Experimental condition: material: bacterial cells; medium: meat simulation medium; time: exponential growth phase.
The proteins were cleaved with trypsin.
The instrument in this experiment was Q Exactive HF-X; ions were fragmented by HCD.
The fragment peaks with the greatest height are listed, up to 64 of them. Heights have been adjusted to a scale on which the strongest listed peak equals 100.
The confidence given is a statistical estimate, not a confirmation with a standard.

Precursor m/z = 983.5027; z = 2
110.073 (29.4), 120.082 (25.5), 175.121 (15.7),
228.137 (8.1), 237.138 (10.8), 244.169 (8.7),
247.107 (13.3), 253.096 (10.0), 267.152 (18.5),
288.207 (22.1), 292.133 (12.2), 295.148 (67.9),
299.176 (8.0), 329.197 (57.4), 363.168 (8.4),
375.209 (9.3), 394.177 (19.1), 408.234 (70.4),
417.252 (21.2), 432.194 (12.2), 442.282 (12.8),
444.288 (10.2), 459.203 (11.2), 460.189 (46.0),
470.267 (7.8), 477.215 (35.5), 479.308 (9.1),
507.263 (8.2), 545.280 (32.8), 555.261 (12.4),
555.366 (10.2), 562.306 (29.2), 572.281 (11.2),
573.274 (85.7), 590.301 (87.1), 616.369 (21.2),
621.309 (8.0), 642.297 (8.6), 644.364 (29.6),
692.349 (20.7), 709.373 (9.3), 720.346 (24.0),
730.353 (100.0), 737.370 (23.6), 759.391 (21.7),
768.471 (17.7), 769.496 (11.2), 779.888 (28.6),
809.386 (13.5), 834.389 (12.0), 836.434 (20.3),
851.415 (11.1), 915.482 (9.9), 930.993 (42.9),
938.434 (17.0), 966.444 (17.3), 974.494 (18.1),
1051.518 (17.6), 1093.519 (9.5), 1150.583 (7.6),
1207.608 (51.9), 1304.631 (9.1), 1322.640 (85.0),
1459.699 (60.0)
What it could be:
#1 FFLVHN(+0.98)GVIENYDELR (confident, 99%)
PTMs: deamidation on N6; Elemental formula: C91H132N22O27; Calculated monoisotopic mass: 1964.9632 Da; Explained intensity: 51%
Interpreted peaks: 730.353 y12 2+ | 1322.640 y11 | 408.234 b3 | 295.148 b2 | 1459.699 y12 | 1207.608 y10 | 644.364 b5 | 110.073 immonium H | 779.888 y13 2+ | 120.082 immonium F | 288.207 y2 | 759.391 b6 | 616.369 a5 | 417.252 y3 | 836.434 y14 2+ | 267.152 a2 | 974.494 prec-H2O 2+ | 1051.518 y8 | 938.434 y7 | 175.121 y1 | 809.386 y6 | 237.138 internal VH | 253.096 internal HN(+0.98) | 915.482 b8 | 1304.631 y11-H2O | 1150.583 y9